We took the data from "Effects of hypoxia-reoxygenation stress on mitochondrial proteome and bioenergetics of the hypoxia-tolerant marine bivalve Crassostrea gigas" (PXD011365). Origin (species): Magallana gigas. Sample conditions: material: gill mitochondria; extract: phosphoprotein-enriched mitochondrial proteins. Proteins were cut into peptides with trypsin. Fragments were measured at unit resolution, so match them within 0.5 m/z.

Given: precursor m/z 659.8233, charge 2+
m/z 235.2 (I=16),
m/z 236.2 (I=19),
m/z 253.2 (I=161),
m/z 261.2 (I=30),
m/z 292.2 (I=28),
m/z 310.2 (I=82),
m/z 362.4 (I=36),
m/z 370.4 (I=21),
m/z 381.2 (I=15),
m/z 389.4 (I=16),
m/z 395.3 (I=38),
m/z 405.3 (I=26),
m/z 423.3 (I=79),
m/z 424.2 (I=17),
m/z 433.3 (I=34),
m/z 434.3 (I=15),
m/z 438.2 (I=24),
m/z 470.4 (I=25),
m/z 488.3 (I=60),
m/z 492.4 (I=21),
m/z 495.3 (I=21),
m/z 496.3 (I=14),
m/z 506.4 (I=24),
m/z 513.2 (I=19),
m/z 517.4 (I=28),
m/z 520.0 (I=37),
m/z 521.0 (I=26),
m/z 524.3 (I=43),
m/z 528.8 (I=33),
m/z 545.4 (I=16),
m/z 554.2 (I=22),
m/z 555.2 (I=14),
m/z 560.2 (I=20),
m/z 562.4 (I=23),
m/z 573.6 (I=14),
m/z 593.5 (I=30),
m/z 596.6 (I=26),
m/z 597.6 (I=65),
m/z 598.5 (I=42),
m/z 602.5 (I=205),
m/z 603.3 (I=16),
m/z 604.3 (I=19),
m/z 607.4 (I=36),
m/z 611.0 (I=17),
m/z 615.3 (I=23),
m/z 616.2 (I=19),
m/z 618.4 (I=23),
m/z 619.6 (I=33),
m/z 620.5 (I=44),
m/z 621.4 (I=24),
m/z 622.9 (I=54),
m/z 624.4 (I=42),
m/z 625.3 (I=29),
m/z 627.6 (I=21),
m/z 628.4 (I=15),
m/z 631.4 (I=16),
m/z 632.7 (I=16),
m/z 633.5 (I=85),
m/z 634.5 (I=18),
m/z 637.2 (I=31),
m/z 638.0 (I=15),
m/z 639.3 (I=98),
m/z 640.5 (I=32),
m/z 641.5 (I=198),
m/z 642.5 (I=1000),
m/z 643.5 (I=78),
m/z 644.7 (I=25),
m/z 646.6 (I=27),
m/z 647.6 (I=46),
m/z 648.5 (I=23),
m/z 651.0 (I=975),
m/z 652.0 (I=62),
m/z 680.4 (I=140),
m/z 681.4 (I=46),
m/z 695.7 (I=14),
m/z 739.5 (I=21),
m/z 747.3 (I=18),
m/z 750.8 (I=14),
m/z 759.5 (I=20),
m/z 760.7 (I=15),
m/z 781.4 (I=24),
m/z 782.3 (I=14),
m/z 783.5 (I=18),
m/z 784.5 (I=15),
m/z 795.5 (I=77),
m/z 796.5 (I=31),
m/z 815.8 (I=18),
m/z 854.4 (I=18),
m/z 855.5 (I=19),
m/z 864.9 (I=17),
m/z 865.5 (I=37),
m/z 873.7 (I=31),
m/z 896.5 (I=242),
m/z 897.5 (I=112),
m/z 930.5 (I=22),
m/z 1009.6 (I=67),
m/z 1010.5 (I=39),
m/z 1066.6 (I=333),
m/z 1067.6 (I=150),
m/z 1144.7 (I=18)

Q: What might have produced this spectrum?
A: DHGLTDYQTIR
Confidence in the match: near certain
Close rivals: none

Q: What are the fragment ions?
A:
precursor-H2O++	651.0
y9	1066.6
y7	896.5
y10++	602.5
b2	253.2
y9 isotope	1067.6
y5	680.4
y7 isotope	897.5
b6	639.3
b3	310.2
b4	423.3
y6	795.5
y8	1009.6
y5 isotope	681.4
b5	524.3
y8 isotope	1010.5
a4	395.3
b6 isotope	640.5
y6 isotope	796.5
y4	517.4
b3-H2O	292.2
b4-H2O	405.3
b8	930.5
b4 isotope	424.2

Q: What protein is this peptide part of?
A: NAD(P)H oxidase (H2O2-forming) (CGI_10025370, K1REJ8), residues 383 to 393 (other genes whose proteins hold it: 1).

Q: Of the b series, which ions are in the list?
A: b2, b3, b4, b5, b6 and b8.

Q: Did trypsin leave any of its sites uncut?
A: None present.